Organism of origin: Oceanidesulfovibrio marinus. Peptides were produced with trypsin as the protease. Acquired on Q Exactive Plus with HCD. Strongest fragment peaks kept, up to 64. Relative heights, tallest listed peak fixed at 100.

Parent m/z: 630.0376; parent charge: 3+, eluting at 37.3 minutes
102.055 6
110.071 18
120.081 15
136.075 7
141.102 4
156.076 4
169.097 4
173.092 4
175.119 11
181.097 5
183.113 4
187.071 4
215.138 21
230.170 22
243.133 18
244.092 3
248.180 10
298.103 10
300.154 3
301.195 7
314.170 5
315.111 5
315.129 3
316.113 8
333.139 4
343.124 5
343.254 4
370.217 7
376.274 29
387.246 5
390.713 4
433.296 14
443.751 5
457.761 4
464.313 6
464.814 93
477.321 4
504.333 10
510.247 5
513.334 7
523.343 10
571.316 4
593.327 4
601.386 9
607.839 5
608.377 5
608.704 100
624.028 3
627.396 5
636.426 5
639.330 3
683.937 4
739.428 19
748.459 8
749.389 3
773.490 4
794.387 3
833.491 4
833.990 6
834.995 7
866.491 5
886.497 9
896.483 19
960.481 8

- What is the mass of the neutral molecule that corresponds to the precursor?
  The expression (m/z − 1.00728) × 3 evaluates to 1887.091 Da.

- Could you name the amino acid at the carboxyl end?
  That is arginine (R).

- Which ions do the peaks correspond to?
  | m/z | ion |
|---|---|
| 102.055 | imm(E) |
| 175.119 | y1 |
| 230.170 | tag ion |
| 314.170 | internal IEA |
| 343.254 | b1 |
| 464.814 | b4²⁺ |
| 504.333 | b5-H2O²⁺ |
| 571.316 | y5-CH4SO |
| 608.704 | precursor-CH4SO³⁺ |
| 624.028 | precursor-H2O³⁺ |
| 627.396 | b7²⁺ |
| 639.330 | internal PVEIEA |
| 683.937 | b8²⁺ |
| 748.459 | b9²⁺ |
| 896.483 | y8-CH4SO |
| 960.481 | y8 |

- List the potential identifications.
  (+229.16)-LIK(+229.16)DPVEIEAM(+15.99)R
P(correct): 99%

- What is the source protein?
  Aminopeptidase P family protein (E8L03_18270, A0ABX6NJI9), residues 141 to 152 (shared; other genes: 1).

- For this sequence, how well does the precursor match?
  m/z (calc) = 630.0374; error = +0.2 ppm.